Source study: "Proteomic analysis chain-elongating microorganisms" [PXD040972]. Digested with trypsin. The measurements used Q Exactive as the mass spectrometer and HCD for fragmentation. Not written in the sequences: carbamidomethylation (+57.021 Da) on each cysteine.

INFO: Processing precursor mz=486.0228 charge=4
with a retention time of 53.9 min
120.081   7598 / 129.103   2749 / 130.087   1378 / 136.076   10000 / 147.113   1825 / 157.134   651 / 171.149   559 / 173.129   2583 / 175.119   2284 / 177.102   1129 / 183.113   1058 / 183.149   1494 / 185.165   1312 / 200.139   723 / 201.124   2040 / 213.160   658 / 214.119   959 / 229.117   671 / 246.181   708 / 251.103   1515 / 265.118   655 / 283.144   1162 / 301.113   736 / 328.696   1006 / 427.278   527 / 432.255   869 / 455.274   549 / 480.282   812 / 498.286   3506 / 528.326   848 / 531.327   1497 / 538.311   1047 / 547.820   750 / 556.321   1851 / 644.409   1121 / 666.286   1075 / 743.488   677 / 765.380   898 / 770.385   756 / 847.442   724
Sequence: RIGGATYQVPIEVRPER - 90%
Elemental formula: C85H141N27O25 | Mass error: +1.5 ppm | Intensity explained: 37% | Bond coverage: 6 of 16 | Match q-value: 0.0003 | Neutral mass: 1940.062 Da | Residues the ladder does not order: R1-A5, Y7-Q8, P10-E12, V13-E16
Annotated peaks:
120.081   7598 <?> / 129.103   2749 <?> / 130.087   1378 <?> / 136.076   10000 <immonium Y> / 147.113   1825 <?> / 157.134   651 <?> / 171.149   559 <?> / 173.129   2583 <?> / 175.119   2284 <y(1)> / 177.102   1129 <?> / 183.113   1058 <?> / 183.149   1494 <?> / 185.165   1312 <?> / 200.139   723 <?> / 201.124   2040 <?> / 213.160   658 <?> / 214.119   959 <?> / 229.117   671 <?> / 246.181   708 <?> / 251.103   1515 <?> / 265.118   655 <?> / 283.144   1162 <?> / 301.113   736 <?> / 328.696   1006 <y(5)^2+> / 427.278   527 <a(5)> / 432.255   869 <?> / 455.274   549 <b(5)> / 480.282   812 <?> / 498.286   3506 <y(8)^2+> / 528.326   848 <a(6)> / 531.327   1497 <?> / 538.311   1047 <b(6)-H2O> / 547.820   750 <y(9)^2+> / 556.321   1851 <b(6)> / 644.409   1121 <?> / 666.286   1075 <?> / 743.488   677 <?> / 765.380   898 <?> / 770.385   756 <?> / 847.442   724 <b(8)>